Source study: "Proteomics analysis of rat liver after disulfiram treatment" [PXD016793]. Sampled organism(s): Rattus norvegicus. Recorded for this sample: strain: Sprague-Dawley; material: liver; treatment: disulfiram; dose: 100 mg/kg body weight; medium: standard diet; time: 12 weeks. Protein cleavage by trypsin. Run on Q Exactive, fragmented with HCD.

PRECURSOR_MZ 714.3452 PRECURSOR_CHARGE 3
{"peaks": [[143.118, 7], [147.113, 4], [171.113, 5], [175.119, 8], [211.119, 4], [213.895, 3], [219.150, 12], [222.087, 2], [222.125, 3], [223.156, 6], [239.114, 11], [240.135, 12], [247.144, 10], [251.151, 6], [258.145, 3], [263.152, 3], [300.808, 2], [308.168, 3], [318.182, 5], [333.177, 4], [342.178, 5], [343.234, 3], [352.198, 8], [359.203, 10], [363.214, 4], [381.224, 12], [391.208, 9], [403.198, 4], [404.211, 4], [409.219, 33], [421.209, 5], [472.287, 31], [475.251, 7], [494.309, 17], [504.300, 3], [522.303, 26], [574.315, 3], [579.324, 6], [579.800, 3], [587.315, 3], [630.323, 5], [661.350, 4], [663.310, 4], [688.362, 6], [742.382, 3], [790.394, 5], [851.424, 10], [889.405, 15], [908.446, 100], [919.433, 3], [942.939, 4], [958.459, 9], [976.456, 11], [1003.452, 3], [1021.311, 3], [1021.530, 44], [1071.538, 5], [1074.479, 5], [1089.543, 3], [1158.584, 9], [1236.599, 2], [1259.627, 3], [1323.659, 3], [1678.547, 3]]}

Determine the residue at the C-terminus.
Lysine, written K.

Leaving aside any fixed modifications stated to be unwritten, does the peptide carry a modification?
Nope.

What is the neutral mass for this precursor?
It is 2140.014 Da, since (m/z − 1.00728) × 3 gives that value.

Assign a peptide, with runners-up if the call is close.
EKYPYHSFIGEESVAAGEK
Certainty: 99%

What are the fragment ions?
147.11  y1
240.14  b2-H2O
258.15  b2
333.18  y3
403.20  b3-H2O
404.21  y4
421.21  b3
475.25  y5
574.32  y6
661.35  y7
663.31  b5-H2O
790.39  y8
919.43  y9
958.46  y10-H2O
976.46  y10
1071.54  y11-H2O
1089.54  y11
1236.60  y12
1323.66  y13